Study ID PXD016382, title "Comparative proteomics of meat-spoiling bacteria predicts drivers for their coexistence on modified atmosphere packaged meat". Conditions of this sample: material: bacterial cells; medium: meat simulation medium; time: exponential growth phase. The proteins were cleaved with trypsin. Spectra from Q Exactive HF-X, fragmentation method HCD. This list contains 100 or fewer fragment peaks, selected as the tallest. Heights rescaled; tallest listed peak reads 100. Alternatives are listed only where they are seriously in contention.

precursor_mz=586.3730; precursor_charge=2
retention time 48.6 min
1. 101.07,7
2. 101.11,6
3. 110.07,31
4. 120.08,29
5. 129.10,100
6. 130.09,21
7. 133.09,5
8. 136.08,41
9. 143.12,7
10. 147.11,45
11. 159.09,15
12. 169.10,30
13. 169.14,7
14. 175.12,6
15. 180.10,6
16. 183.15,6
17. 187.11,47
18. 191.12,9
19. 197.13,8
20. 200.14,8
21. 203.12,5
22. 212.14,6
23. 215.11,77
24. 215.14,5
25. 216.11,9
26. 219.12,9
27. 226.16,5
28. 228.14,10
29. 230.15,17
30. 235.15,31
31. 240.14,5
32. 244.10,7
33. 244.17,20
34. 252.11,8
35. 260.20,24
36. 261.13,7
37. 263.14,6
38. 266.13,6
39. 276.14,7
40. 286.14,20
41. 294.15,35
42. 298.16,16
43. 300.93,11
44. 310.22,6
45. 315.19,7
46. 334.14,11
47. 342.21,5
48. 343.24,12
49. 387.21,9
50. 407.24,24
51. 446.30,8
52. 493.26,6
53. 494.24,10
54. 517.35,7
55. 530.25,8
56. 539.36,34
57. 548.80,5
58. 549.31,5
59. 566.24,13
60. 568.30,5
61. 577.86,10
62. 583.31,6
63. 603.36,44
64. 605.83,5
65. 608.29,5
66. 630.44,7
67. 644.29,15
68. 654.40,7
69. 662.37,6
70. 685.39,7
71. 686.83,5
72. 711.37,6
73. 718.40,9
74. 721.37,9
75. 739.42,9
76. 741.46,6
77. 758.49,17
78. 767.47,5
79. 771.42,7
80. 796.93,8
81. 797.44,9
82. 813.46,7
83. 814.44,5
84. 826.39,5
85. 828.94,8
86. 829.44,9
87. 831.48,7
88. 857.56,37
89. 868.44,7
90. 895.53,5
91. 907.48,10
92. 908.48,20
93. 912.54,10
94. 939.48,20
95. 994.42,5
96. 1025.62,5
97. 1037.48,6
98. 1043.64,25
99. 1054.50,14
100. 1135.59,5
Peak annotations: y1 +K 147.11 | y2 +L 260.20 | y4 +SV 446.30 | y5 +A 517.35 | y7 +QL 758.49 | y8 +V 857.56 | y9 +W 1043.64 | b2 +KW 315.19 | b7 813.46 | b7 2+ 407.24 | b8 +V 912.54 | b9 +L 1025.62 | y1-H2O 129.10 | y1-NH3 130.09 | y7-NH3 741.46 | b2-NH3 298.16 | b8-NH3 895.53 | a1 101.11 | prec-NH3 2+ 577.86 | Imm-Q 101.07 | Imm-W 159.09
Peptide call: KWVQLASVLK, probability 99%
Modified residues: none | Monoisotopic mass: 1170.7125 Da | Backbone bonds with an ion: 8 of 9 | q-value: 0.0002 | Measured neutral mass: 1170.731 Da
Probable second peptide in the scan: VDAFLNHQIDPVLM[+15.9949]K, charge 3, m/z 585.98; its peaks: b2 215.11 | b3 286.14 | y2 294.15 | y5 603.36 | y6 718.40 | y7 831.48